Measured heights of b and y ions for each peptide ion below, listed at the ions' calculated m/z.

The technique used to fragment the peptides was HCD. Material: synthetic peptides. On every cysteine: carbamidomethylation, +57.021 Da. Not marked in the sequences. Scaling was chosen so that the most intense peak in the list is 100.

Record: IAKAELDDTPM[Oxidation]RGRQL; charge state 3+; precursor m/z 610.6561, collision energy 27
132.102 <2> = y1
185.128 <8> = b2
313.223 <4> = b3
384.261 <8> = b4
428.724 <2> = b8²⁺
487.764 <56> = y8²⁺
545.277 <18> = y9²⁺
601.292 <12> = b11²⁺
602.791 <8> = y10²⁺
659.333 <15> = y11²⁺
723.854 <39> = y12²⁺
759.372 <100> = y13²⁺
823.420 <41> = y14²⁺
856.441 <11> = b8
858.939 <19> = y15²⁺

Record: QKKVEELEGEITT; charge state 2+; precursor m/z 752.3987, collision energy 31
120.066 <11> = y1
221.113 <66> = y2
257.161 <5> = b2
334.197 <5> = y3
385.256 <9> = b3
428.250 <3> = b7²⁺
484.324 <15> = b4
492.772 <9> = b8²⁺
520.261 <4> = y5
521.282 <18> = b9²⁺
585.804 <100> = b10²⁺
613.367 <13> = b5
624.322 <2> = y11²⁺
642.346 <37> = b11²⁺
649.304 <2> = y6
692.870 <22> = b12²⁺
742.409 <15> = b6
855.493 <22> = b7
891.431 <2> = y8
984.536 <21> = b8
1041.557 <10> = b9
1170.600 <62> = b10
1247.637 <1> = y11
1283.684 <28> = b11
1384.732 <1> = b12

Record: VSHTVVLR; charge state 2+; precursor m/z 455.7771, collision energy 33
175.119 <36> = y1
187.108 <5> = b2
288.203 <4> = y2
324.167 <11> = b3
362.727 <42> = y6²⁺
387.271 <10> = y3
406.243 <27> = y7²⁺
425.214 <5> = b4
486.340 <37> = y4
524.283 <4> = b5
587.388 <100> = y5
724.446 <19> = y6
811.478 <11> = y7